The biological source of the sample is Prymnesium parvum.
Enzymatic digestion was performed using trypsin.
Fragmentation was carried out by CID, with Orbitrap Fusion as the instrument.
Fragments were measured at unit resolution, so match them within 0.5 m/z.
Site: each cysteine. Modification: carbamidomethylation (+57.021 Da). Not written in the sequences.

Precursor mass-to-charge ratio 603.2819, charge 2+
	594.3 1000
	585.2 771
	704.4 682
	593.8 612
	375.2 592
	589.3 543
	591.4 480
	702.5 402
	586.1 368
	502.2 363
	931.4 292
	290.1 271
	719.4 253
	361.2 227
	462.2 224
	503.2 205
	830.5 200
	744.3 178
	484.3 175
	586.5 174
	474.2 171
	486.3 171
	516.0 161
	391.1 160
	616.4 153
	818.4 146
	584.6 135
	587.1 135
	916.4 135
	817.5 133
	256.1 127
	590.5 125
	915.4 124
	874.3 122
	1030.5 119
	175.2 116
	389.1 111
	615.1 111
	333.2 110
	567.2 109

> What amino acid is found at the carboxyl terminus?
Residue: arginine (R).

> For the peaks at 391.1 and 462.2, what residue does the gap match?
Measured gap 71.1 versus residue mass 71.0: a match to alanine (A).

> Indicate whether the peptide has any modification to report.
No, none.

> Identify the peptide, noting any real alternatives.
#1 GDDTLLEATDR	0.99

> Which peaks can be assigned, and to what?
y1 at 175.2; y2 at 290.1; a4 at 361.2; b4 at 389.1; y3 at 391.1; y4 at 462.2; a5 at 474.2; b5-18 at 484.3; b5 at 502.2; y5 at 591.4; p-18(2+) at 594.3; b6 at 615.1; y6 at 704.4; b7 at 744.3; y7 at 817.5; b9 at 916.4

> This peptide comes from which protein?
Aminotransferase class I/classII large domain-containing protein (AB1Y20_022311, A0AB34JGI8), residues 450 to 460.

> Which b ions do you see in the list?
b4, b5, b6, b7 and b9.